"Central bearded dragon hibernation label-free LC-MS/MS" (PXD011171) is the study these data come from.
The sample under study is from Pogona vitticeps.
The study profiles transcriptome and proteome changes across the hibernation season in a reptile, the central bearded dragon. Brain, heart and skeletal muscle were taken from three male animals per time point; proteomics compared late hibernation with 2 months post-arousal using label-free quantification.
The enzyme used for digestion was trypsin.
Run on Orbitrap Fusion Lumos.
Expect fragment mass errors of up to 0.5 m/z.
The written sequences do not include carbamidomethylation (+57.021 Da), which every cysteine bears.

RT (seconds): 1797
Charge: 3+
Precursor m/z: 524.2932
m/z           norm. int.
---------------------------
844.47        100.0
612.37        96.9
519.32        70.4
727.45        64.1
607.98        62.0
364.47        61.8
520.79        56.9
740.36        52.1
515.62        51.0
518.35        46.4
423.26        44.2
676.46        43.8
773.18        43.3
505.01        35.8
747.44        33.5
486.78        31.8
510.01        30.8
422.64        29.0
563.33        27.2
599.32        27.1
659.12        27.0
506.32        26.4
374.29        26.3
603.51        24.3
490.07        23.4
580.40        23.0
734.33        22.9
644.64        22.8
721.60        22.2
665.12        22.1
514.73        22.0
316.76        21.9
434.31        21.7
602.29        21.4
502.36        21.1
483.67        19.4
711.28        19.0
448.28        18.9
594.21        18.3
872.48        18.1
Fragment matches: 844.47 (y8); 727.45 (b6); 364.47 (b6++); 518.35 (precursor-H2O+++); 676.46 (y6); 505.01 (b9++); 747.44 (y7); 486.78 (y9++); 422.64 (y8++); 563.33 (y5); 599.32 (b5); 374.29 (y7++); 434.31 (y4); 448.28 (b8++)
Candidate: RKEGQKPALEASTR (90%)
Mods: none
Molecular formula: C65H115N23O22
Theoretical neutral mass: 1569.8587 Da
Precursor error: -0.6 ppm
Matched intensity: 39%
Bond coverage: 6 of 13
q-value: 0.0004
Measured neutral mass: 1569.858 Da
Order taken from the database: R1-Q5, A11-R14